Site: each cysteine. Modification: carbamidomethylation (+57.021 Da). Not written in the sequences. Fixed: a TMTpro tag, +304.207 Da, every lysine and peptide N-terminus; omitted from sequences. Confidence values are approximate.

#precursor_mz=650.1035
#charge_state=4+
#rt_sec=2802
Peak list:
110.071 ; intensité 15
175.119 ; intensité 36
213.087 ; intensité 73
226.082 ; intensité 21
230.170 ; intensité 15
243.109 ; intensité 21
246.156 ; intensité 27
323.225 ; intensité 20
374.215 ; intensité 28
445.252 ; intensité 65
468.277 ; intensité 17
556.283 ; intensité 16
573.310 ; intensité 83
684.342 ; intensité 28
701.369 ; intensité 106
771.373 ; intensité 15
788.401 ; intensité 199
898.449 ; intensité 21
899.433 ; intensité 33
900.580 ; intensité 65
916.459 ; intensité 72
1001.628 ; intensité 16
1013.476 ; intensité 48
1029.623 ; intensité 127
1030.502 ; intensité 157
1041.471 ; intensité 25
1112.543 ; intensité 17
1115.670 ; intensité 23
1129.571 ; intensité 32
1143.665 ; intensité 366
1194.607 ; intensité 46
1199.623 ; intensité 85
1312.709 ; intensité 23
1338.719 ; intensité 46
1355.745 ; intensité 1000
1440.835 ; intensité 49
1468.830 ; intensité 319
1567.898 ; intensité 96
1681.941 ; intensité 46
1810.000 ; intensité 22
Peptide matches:
1) YKENPDIVNQSQQAQAR, 99%
Chemical formula: C99[13C]14H183N29[15N]4O36
Theoretical neutral mass: 2596.3855 Da
Precursor mass error: -0.2 ppm
Share of listed intensity explained: 93%
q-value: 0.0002
Protein: E3 ubiquitin-protein ligase ARIH2 (Arih2, A0A8I6A0Y1)
Residues: 346-362
Protein's organism: Rattus norvegicus
Observed mass: 2596.385 Da
Peak labels: 175.119 is y_1, 213.087 is int PD, 243.109 is int NQ, 246.156 is y_2, 374.215 is y_3, 445.252 is y_4, 468.277 is b_1, 556.283 is y_5-NH3, 573.310 is y_5, 684.342 is y_6-NH3, 701.369 is y_6, 771.373 is y_7-NH3, 788.401 is y_7, 898.449 is y_8-H2O, 899.433 is y_8-NH3, 900.580 is b_2, 916.459 is y_8, 1001.628 is a_3, 1013.476 is y_9-NH3, 1029.623 is b_3, 1030.502 is y_9, 1112.543 is y_10-NH3, 1115.670 is a_4, 1129.571 is y_10, 1143.665 is b_4, 1338.719 is b_6-NH3, 1355.745 is b_6, 1440.835 is a_7, 1468.830 is b_7, 1567.898 is b_8, 1681.941 is b_9, 1810.000 is b_10

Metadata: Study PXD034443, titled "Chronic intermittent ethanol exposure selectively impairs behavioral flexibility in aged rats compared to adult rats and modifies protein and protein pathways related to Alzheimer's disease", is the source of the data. Sample organism: Rattus norvegicus. Sample details: material: hippocampus; time: young adult (8 weeks old at start); tmt mix: ethanol gavage and water gavage rats; fraction: 3. The digesting enzyme was trypsin. For these measurements the instrument was Q Exactive HF.